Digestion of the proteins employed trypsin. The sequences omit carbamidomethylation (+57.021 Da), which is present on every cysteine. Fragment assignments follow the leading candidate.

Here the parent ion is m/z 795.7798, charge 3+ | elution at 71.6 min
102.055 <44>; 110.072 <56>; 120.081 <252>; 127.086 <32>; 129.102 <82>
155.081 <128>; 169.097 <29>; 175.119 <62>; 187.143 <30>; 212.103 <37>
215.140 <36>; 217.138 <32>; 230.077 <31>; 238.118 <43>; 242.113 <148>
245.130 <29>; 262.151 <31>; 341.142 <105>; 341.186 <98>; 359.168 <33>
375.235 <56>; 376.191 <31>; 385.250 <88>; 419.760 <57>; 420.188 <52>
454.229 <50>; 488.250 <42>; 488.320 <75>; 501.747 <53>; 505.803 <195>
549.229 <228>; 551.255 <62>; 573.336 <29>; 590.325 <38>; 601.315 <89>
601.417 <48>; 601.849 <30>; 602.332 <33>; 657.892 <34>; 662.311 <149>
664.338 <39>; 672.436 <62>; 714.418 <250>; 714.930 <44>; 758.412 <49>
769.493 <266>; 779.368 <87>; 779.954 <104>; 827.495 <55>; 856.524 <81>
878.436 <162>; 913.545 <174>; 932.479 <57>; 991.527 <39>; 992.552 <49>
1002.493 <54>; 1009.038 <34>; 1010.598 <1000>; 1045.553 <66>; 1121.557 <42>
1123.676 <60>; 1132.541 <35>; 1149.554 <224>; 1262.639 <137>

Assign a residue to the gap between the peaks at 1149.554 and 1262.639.
Between the peaks lies a gap of 113.085, matching leucine or isoleucine (L/I), for which the residue mass is 113.084.

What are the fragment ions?
ion	m/z
Imm-E	102.055
Imm-F	120.081
int(PG-28)	127.086
int(PG)	155.081
int(PA)	169.097
y1	175.119
int(GPG)	212.103
a3	238.118
int(PGS)	242.113
int(GPGE)	341.142
y3	375.235
y7(2+)	385.250
y8-18(2+)	419.760
b5	420.188
int(PDKF)	488.250
y4	488.320
b10(2+)	501.747
y10(2+)	505.803
b6	549.229
b7	662.311
y6	672.436
int(PDKFII)	714.418
y7	769.493
y8	856.524
y9	913.545
b10	1002.493
y10	1010.598
a11	1121.557
y11	1123.676
b11-17	1132.541
b11	1149.554
b12	1262.639

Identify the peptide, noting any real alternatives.
- (pyro)-QPGPGELPDKFIIPGSPAIISIR: 0.99

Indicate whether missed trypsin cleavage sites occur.
Cleavage did not occur after K10; the total is 1.

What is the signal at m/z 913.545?
The signal at m/z 913.545 corresponds to y9, namely the last 9 residues (GSPAIISIR), charge 1+.

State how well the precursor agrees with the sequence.
Theory gives m/z 795.7774; the error is then +3.0 ppm.

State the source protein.
Protocadherin alpha-4 (Pcdha4, Q767I8, Rattus norvegicus), residues 875 to 897; the same sequence is also encoded elsewhere (other genes: 15).